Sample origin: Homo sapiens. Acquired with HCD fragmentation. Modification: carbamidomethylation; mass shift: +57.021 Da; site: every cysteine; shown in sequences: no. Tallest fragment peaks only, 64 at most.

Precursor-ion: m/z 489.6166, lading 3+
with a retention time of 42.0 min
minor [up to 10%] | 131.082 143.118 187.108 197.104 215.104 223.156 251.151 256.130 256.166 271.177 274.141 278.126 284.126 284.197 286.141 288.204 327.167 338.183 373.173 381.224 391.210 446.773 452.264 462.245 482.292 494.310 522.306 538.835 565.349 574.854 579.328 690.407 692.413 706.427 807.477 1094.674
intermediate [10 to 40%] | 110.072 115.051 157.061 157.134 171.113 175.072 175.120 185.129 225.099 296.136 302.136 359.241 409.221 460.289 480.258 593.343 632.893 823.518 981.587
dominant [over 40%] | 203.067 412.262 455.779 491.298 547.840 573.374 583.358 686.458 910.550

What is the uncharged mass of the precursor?
1465.828 Da, found by subtracting 1.00728 from the m/z and multiplying the difference by 3.

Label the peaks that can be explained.
- y_11++, 583.358
- y_5, 573.374
- y_6, 686.458
- y_10++, 547.840
- b_2, 203.067
- y_9++, 491.298
- y_7++, 412.262
- y_8++, 455.779
- y_8, 910.550
- b_3, 302.136
- y_9, 981.587
- y_4, 460.289
- y_12++, 632.893
- y_7, 823.518
- a_2, 175.072
- int AL, 185.129
- int AL-CO, 157.134
- int SH, 225.099
- y_1, 175.120
- int LASH, 409.221
- int ASH, 296.136
- int VA, 171.113
- immonium H, 110.072
- y_3, 359.241
- b_4, 373.173
- int VA-CO, 143.118
- y_13++, 690.407
- int SHI, 338.183
- int DV-CO, 187.108
- int HI-CO, 223.156
- int VAL, 284.197
- int DVA, 286.141
- y_10, 1094.674
- int ALA, 256.166
- a_3, 274.141
- y_9-H2O++, 482.292
- y_10-H2O++, 538.835
- y_8-H2O++, 446.773
- int HI, 251.151
- int DV, 215.104
- int ASH-H2O, 278.126
- b_3-H2O, 284.126
- y_2, 288.204
- y_2-NH3, 271.177
- int SH-CO, 197.104

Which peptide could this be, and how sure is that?
SDVALASHILTALR [very high]